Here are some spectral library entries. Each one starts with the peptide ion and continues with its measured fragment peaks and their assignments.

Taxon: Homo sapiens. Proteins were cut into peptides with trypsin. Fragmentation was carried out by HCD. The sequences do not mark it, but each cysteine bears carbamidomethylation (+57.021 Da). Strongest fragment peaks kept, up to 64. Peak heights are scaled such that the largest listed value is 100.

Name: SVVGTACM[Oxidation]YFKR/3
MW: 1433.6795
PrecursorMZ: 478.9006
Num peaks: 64
102.055 3
110.071 5
114.091 10
120.081 13 Imm-F
129.102 17 VG-CO internal
130.086 3
131.081 3 GT-CO internal
133.043 6 Imm-C(cam)
136.076 13 Imm-Y
141.065 6 GT-H2O internal
143.118 3
145.097 5 TA-CO internal
147.113 5
149.045 6
157.097 6 VG internal
159.076 6 GT internal
159.113 100 a2
167.055 5
173.092 4 TA internal
173.128 2
175.119 26 y1
187.107 27 b2
187.144 8
193.096 2
212.102 8
221.084 5
225.043 7
226.042 4
227.040 4
232.075 2 AC internal
239.095 6
240.094 3
240.134 4 VGT-H2O internal
241.092 6
255.145 2
258.144 3 VGT internal
272.172 9
297.100 5
299.061 10
301.059 7
303.214 5 y2
355.068 8
361.195 4
371.121 4
428.710 6 y6-CH4SO(2+)
450.280 5 y3
460.708 5 y6(2+)
464.227 8 y7-CH4SO(2+)
496.227 8 y7(2+)
505.748 2
534.256 4
543.260 6 y9-CH4SO(2+)
546.751 4 y8(2+)
552.242 2
566.256 5 y9-H2O(2+)
575.257 7 y9(2+)
613.346 13 y4
696.380 17 y5-CH4SO
760.378 6 y5
856.411 19 y6-CH4SO
920.408 7 y6
927.449 12 y7-CH4SO
991.441 4 y7
1085.520 5 y9-CH4SO
Chance of being right: 99%

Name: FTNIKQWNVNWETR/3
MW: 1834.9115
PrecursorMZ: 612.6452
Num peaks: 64
120.081 81 Imm-F
129.102 28
130.065 20
159.091 26 Imm-W
175.119 10 y1
176.107 50
186.092 3
199.180 7
200.139 16 NI-CO internal
214.119 3 NV internal
216.098 11 TN internal
221.129 52 a2
228.133 6 NI internal
231.113 9 b2-H2O
242.186 4 IK internal
249.123 22 b2
276.166 44 y2
284.009 3
345.156 7 b3-H2O
357.069 10
363.166 12 b3
387.200 5 y3-H2O
405.210 26 y3
443.236 3
445.746 7
448.256 10 a4
476.251 9 b4
477.243 7
484.287 6 NIKQ internal
508.255 4 b8-NH3(2+)
551.331 7
557.287 3 KQWN internal
584.281 7
591.288 51 y4
653.339 3
656.346 3
670.371 6
672.333 7 y10-NH3(2+)
672.827 3
680.839 18 y10(2+)
681.340 19 y10(2+) M+1
688.302 17 y5-NH3
705.331 100 y5
716.302 10
732.404 10 b6
737.378 6 y11(2+)
777.379 6
785.887 6 y12-NH3(2+)
786.396 9 y6-H2O
787.372 6 y6-NH3
794.403 19 y12(2+)
804.399 34 y6
836.413 7 y13-NH3(2+)
844.930 6 y13(2+)
845.429 10 y13(2+) M+1
918.446 30 y7
1015.495 4 b8-NH3
1032.520 6 b8
1033.527 9
1087.488 4 y8-NH3
1104.521 27 y8
1215.550 8 y9-NH3
1232.582 27 y9
1360.671 6 y10
Chance of being right: 99%

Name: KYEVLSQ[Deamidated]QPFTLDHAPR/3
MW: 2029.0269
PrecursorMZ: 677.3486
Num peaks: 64
129.102 79
130.086 12
131.118 9
136.075 10 Imm-Y
147.113 37
159.091 84
175.119 18 y1
201.123 10 LS internal
217.133 20
225.123 10
230.149 11
240.097 11
240.637 9 y4(2+)
242.149 12
248.160 60
257.124 9
257.139 16
258.108 9 Q[Deamidated]Q internal
260.196 29
272.171 20 y2
285.135 15
288.133 11
293.113 21 YE internal
312.155 9
343.208 15 y3
345.140 9 SQ[Deamidated]Q internal
392.181 11 YEV internal
411.202 26
416.148 14
417.150 19
421.208 10 b3
429.212 18
432.245 8
434.238 28
478.751 9 y8(2+)
480.267 85 y4
520.276 14 b4
527.276 33 y9(2+)
530.262 11
535.288 10
582.793 9 y10-NH3(2+)
595.292 24 y5
604.328 9
633.359 16 b5
634.367 19
658.357 26
660.347 9
675.368 10
702.381 9 b6-H2O
708.377 21 y6
720.394 11 b6
809.424 44 y7
849.432 15 b7
884.963 8
917.498 10
956.494 22 y8
977.490 37 b8
1035.542 9 y9-H2O
1053.545 100 y9
1066.541 20
1067.544 27
1187.631 9
1214.606 18
1397.677 12 y12
Chance of being right: 90%
Also possible: KYEVLSQQ[Deamidated]PFTLDHAPR (confidence 5%)